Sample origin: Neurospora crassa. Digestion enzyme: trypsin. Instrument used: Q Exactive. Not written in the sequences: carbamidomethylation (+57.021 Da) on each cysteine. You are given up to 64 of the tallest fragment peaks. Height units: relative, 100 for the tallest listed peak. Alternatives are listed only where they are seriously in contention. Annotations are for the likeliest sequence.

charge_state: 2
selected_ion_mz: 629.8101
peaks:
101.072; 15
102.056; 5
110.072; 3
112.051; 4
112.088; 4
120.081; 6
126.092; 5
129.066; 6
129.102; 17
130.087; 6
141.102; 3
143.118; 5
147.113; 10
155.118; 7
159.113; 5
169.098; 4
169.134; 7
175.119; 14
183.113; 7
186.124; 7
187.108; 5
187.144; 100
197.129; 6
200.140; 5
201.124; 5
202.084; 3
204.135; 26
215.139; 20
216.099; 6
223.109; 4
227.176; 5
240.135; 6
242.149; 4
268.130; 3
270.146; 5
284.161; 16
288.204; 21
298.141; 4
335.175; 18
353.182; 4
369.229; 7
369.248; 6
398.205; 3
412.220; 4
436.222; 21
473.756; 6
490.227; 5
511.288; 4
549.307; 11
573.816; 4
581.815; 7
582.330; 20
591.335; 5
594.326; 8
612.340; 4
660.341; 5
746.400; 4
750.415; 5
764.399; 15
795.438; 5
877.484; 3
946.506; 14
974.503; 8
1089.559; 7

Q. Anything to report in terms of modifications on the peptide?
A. Yes. Reportable: phosphorylation on S3.

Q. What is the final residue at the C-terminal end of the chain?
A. Lysine, i.e. K.

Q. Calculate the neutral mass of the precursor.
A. Taking the proton mass 1.00728 off the m/z and then multiplying by 2 gives 1257.606 Da.

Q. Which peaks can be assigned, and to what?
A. 147.113 -> y1 +K, 204.135 -> y2 +G, 335.175 -> y3 +M, 436.222 -> y4 +T, 549.307 -> y5 +L, 764.399 -> y7 +SQ, 877.484 -> y8 +L, 215.139 -> b2 +TL, 129.102 -> y1-H2O, 130.087 -> y1-NH3, 186.124 -> y2-H2O, 187.108 -> y2-NH3, 660.341 -> y6-NH3, 946.506 -> y9-H3PO4, 473.756 -> y9-H3PO4++, 197.129 -> b2-H2O, 284.161 -> b3-H3PO4, 612.340 -> b6-H3PO4, 187.144 -> a2, 183.113 -> int. LS-H2O, 201.124 -> int. LS, 216.099 -> int. SQ, 242.149 -> int. QL, 101.072 -> imm(Q)

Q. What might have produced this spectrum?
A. TLS[Phospho]LSQLTMGK
Chance of being right: 99%

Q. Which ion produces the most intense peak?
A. The peak at m/z 187.144 comes from a2, that is, the first 2 residues (TL), charge 1+, minus CO.

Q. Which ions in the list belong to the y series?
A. y1, y2, y3, y4, y5, y7 and y8.